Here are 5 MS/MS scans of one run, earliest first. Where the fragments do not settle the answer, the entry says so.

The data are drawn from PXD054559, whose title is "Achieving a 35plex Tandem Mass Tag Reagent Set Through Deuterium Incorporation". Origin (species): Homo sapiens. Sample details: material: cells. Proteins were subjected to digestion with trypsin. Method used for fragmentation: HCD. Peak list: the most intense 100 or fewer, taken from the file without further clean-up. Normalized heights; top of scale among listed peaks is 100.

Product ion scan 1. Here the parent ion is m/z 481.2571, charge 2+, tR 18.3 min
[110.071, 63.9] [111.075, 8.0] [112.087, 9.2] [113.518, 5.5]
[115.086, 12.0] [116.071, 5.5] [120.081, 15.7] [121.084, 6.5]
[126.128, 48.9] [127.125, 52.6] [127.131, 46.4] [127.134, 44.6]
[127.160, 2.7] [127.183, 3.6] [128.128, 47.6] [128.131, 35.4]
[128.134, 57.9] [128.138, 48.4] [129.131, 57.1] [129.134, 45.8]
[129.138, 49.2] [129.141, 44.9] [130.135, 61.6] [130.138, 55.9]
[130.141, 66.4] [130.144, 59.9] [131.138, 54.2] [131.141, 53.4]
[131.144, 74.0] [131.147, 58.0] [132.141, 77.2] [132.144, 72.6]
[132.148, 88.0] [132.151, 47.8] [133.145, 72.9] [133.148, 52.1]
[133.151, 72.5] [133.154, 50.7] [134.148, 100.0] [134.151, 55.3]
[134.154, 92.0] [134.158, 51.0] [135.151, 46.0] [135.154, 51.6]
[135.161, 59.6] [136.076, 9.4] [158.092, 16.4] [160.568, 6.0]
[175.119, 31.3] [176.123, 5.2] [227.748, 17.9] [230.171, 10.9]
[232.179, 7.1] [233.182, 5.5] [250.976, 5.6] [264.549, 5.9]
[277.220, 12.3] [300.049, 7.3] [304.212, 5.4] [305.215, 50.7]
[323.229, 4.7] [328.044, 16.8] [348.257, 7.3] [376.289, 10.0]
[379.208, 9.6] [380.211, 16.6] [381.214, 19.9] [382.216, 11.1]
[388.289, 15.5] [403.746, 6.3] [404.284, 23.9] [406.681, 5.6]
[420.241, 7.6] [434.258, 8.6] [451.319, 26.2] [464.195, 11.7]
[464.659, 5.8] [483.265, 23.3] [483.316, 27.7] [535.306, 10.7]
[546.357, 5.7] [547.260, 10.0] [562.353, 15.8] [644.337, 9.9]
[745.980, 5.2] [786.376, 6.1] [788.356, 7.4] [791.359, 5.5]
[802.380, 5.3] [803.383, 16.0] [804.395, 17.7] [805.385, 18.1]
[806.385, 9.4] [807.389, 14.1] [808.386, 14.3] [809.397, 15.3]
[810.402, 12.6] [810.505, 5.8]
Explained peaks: no ion series assigned
Shortlist: none found

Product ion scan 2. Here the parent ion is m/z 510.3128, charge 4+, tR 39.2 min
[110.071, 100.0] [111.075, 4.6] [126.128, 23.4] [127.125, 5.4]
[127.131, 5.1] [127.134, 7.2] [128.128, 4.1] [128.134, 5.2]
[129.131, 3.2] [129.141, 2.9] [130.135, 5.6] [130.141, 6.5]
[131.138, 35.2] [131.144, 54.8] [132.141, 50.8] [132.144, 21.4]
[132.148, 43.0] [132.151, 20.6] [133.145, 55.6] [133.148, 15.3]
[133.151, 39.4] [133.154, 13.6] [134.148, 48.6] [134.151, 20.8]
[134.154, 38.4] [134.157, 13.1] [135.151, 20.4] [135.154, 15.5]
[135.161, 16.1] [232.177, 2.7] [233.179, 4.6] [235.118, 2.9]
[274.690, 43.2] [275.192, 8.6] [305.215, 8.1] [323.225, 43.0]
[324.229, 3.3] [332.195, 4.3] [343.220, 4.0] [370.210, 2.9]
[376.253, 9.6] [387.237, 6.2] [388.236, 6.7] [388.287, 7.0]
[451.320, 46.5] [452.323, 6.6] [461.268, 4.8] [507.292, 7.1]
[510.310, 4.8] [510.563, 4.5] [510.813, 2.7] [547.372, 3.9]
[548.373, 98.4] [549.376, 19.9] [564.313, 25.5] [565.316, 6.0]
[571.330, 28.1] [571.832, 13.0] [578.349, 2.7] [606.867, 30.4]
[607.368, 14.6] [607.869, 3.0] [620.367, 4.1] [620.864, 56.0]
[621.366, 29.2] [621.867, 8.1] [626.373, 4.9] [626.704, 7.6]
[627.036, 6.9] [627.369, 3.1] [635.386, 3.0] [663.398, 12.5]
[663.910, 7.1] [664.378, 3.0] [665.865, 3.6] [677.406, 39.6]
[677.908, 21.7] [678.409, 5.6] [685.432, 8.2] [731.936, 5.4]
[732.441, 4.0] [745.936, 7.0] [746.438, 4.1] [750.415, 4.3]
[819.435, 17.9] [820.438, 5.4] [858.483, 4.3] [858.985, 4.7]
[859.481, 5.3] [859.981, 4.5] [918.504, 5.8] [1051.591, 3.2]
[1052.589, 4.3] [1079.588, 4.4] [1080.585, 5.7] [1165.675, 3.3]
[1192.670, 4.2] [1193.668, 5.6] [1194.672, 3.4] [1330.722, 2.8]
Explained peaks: {"451.320": "y1", "548.373": "y2", "274.690": "y2^2", "685.432": "y3", "343.220": "y3^2", "677.406": "b6^2", "745.936": "b7^2", "510.310": "precursor^4", "235.118": "int. HP", "110.071": "imm. H", "305.215": "whole tag", "126.128": "reporter", "127.125": "reporter", "127.131": "reporter", "127.134": "reporter", "128.128": "reporter", "128.134": "reporter", "129.131": "reporter", "129.141": "reporter", "130.135": "reporter", "130.141": "reporter", "131.138": "reporter", "131.144": "reporter", "132.141": "reporter", "132.144": "reporter", "132.148": "reporter", "132.151": "reporter", "133.145": "reporter", "133.148": "reporter", "133.151": "reporter", "133.154": "reporter", "134.148": "reporter", "134.151": "reporter", "134.154": "reporter", "134.157": "reporter", "135.151": "reporter", "135.154": "reporter", "135.161": "reporter", "111.075": "imm. H isotope", "275.192": "y2^2 isotope", "452.323": "y1 isotope", "510.563": "precursor^4 isotope", "510.813": "precursor^4 2nd isotope", "549.376": "y2 isotope", "677.908": "b6^2 isotope", "678.409": "b6^2 2nd isotope", "746.438": "b7^2 isotope"}
Shortlist:
1. (tmtpro)-K(tmtpro)IDQLM(ox)HPK(tmtpro) (30%)

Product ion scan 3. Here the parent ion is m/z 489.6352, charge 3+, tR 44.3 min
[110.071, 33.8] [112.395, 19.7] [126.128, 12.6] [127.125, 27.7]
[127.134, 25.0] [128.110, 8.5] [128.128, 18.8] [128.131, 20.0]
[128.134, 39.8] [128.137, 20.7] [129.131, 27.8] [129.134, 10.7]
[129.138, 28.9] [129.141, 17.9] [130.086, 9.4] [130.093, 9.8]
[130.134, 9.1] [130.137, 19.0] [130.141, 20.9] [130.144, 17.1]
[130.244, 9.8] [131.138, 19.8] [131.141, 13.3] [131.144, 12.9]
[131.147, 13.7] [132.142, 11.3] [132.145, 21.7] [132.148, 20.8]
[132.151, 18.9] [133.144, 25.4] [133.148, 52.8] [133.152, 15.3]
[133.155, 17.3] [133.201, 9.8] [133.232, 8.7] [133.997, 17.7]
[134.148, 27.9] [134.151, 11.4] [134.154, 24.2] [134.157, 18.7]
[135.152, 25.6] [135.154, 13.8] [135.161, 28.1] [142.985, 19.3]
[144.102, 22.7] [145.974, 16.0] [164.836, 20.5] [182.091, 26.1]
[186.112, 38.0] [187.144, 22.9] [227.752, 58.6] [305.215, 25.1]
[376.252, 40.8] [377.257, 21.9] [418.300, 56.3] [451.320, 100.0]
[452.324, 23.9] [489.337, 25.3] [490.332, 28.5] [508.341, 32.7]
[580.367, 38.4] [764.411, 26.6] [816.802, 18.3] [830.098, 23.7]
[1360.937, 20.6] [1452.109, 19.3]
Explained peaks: no ion series assigned
Shortlist: not identified

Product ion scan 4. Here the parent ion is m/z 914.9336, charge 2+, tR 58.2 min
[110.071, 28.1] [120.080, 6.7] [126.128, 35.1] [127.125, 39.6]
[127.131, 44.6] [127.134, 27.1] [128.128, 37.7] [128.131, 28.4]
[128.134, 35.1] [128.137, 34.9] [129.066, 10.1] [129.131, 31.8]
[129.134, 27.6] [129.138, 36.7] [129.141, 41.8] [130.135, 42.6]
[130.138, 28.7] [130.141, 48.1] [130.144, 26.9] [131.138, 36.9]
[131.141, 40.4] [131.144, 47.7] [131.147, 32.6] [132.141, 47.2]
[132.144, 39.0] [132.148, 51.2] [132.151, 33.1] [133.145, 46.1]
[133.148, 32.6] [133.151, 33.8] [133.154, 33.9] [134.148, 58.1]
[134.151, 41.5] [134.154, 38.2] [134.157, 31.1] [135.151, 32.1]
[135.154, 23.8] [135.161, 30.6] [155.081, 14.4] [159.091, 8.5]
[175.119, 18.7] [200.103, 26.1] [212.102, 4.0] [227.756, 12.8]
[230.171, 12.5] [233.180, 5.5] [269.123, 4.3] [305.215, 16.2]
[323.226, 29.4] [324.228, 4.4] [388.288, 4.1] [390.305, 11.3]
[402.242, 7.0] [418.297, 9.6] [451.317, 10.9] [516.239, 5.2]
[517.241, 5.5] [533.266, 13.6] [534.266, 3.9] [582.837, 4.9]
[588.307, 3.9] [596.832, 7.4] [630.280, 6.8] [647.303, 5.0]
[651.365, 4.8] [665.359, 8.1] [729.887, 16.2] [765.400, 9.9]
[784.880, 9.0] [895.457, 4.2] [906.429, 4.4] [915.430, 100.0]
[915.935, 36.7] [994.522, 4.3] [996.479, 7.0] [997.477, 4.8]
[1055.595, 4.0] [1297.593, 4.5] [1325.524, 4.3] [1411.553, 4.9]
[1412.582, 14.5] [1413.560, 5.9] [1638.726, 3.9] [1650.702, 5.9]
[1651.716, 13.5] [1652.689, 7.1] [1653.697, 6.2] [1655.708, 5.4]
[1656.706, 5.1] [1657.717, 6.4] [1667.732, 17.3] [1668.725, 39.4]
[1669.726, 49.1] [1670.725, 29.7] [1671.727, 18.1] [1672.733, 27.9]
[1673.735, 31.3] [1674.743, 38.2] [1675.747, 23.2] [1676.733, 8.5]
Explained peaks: no ion series assigned
Shortlist: no reliable match

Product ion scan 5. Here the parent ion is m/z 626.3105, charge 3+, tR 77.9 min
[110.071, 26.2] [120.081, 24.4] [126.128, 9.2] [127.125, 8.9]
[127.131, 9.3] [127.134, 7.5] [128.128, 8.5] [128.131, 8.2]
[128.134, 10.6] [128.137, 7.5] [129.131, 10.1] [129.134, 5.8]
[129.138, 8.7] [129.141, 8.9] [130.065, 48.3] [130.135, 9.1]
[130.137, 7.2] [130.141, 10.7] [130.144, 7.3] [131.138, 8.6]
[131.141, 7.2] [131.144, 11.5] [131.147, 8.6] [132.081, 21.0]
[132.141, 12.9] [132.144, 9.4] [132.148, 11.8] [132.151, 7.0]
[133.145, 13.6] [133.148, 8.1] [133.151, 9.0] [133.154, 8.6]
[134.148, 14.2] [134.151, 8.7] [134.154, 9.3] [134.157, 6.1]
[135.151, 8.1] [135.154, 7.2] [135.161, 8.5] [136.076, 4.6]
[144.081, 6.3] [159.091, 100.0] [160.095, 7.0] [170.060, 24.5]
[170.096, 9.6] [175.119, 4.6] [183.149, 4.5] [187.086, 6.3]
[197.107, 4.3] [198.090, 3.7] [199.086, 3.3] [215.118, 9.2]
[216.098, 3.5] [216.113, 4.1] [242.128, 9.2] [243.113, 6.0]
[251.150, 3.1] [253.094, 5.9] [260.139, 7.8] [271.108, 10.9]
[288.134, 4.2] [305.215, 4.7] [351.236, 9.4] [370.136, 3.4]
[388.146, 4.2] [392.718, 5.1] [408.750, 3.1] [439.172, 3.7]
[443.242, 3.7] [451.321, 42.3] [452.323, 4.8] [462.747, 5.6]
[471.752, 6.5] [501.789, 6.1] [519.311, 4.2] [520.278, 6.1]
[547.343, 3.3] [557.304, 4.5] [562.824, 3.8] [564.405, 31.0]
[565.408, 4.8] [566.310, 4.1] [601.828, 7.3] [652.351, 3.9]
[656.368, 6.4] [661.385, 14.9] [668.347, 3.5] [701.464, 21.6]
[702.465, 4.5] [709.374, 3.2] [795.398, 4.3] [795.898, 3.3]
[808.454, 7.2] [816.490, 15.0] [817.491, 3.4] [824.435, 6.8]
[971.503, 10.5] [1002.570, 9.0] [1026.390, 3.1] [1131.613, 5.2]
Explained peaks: no ion series assigned
Shortlist: unknown